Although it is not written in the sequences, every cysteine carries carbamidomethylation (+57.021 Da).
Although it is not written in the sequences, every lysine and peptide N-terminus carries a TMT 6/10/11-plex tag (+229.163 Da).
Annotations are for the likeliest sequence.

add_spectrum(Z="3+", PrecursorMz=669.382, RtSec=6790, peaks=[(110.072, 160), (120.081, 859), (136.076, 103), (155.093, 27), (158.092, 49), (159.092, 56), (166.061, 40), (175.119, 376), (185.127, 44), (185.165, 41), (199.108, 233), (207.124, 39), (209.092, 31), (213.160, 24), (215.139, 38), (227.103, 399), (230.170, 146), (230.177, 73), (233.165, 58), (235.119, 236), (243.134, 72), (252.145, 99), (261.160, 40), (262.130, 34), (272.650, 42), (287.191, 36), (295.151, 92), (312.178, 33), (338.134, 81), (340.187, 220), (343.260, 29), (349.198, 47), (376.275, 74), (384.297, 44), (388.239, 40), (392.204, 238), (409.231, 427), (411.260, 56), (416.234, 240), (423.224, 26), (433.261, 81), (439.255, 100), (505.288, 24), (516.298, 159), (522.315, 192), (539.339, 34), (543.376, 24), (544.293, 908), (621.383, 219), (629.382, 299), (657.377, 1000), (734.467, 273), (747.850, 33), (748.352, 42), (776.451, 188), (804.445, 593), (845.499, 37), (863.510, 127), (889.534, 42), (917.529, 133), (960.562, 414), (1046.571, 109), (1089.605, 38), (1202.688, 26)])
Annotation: 175.12 y1 +R, 312.18 y2 +H, 409.23 y3 +P, 522.32 y4 +I, 621.38 y5 +V, 734.47 y6 +L, 863.51 y7 +E, 960.56 y8 +P, 1089.61 y9 +E, 1202.69 y10 +L, 287.19 b1 +G, 416.23 b2 +E, 544.29 b3 +Q, 657.38 b4 +L, 804.45 b5 +F, 917.53 b6 +L, 1046.57 b7 +E, 158.09 y1-NH3, 295.15 y2-NH3, 392.20 y3-NH3, 505.29 y4-NH3, 845.50 y7-H2O, 388.24 a2, 516.30 a3, 629.38 a4, 776.45 a5, 889.53 a6, 185.17 int. LV-CO, 199.11 int. EP-CO, 207.12 int. PH-CO, 209.09 int. EP-H2O, 213.16 int. LV, 215.14 int. LE-CO, 227.10 int. EP, 233.17 int. LF-CO, 235.12 int. PH, 243.13 int. LE, 261.16 int. LF, 340.19 int. LEP, 439.26 int. PELV, 110.07 H immonium, 120.08 F immonium, 230.17 whole tag
Plausible peptides:
* GEQLFLEPELVIPHR | 99%
Modifications: only the fixed ones
Chemical formula: C90[13C]4H149N22[15N]O25
Theoretical neutral mass: 2005.1200 Da
Share of listed intensity explained: 89%
Cleavages seen: 14 of 14
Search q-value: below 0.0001
Species: Homo sapiens
Measured neutral mass: 2005.124 Da

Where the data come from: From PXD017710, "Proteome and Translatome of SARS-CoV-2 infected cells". Source organism: Homo sapiens. Protease used: trypsin. Precursors were fragmented using HCD; instrument: Q Exactive HF.